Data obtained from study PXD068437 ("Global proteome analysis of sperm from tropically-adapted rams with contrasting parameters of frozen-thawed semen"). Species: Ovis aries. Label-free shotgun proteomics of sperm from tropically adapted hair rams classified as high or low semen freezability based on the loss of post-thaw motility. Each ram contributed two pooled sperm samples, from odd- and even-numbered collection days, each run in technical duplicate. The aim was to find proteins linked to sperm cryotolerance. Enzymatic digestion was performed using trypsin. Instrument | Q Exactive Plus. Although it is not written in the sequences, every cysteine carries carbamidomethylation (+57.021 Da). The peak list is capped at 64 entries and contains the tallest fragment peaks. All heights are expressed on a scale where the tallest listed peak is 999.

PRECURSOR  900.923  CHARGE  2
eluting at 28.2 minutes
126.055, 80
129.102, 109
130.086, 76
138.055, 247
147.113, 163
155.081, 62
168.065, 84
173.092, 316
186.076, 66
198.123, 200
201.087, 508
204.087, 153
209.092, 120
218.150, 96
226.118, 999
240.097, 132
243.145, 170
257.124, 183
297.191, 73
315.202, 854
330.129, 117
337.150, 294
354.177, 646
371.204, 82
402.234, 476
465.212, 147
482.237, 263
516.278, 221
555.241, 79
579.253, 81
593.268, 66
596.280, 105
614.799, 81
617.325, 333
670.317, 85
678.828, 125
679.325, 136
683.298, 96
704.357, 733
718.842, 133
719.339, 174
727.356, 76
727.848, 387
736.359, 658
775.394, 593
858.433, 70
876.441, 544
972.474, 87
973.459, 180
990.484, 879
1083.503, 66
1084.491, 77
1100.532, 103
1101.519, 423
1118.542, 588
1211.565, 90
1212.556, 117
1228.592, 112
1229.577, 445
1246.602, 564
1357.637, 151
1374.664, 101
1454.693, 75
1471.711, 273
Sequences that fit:
- AEEPQQQNTASTNSPAK - 99%
Mods: none; Calculated monoisotopic mass: 1799.8286 Da; Bonds covered: 15 of 16; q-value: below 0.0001; From protein: Cystatin fetuin-B-type domain-containing protein (JEQ12_001512, A0A6P3E512); Position in protein: 284-300; Observed mass: 1799.831 Da; Order not fixed by the main ion series: A1-E2
Ion assignments:
126.055, 80 = n/a
129.102, 109 = y1-H2O
130.086, 76 = y1-NH3
138.055, 247 = n/a
147.113, 163 = y1
155.081, 62 = n/a
168.065, 84 = n/a
173.092, 316 = a2
186.076, 66 = n/a
198.123, 200 = int. PQ-CO
201.087, 508 = b2
204.087, 153 = n/a
209.092, 120 = n/a
218.150, 96 = y2
226.118, 999 = int. PQ
240.097, 132 = n/a
243.145, 170 = n/a
257.124, 183 = int. QQ
297.191, 73 = y3-H2O
315.202, 854 = y3
330.129, 117 = b3
337.150, 294 = n/a
354.177, 646 = int. PQQ
371.204, 82 = n/a
402.234, 476 = y4
465.212, 147 = n/a
482.237, 263 = int. PQQQ
516.278, 221 = y5
555.241, 79 = b5
579.253, 81 = n/a
593.268, 66 = n/a
596.280, 105 = int. PQQQN
614.799, 81 = y12-H2O²⁺
617.325, 333 = y6
670.317, 85 = n/a
678.828, 125 = y13-H2O²⁺
679.325, 136 = y13-NH3²⁺
683.298, 96 = b6
704.357, 733 = y7
718.842, 133 = n/a
719.339, 174 = n/a
727.356, 76 = y14-H2O²⁺
727.848, 387 = y14-NH3²⁺
736.359, 658 = y14²⁺
775.394, 593 = y8
858.433, 70 = y9-H2O
876.441, 544 = y9
972.474, 87 = y10-H2O
973.459, 180 = y10-NH3
990.484, 879 = y10
1083.503, 66 = n/a
1084.491, 77 = n/a
1100.532, 103 = y11-H2O
1101.519, 423 = y11-NH3
1118.542, 588 = y11
1211.565, 90 = n/a
1212.556, 117 = n/a
1228.592, 112 = y12-H2O
1229.577, 445 = y12-NH3
1246.602, 564 = y12
1357.637, 151 = y13-NH3
1374.664, 101 = y13
1454.693, 75 = y14-NH3
1471.711, 273 = y14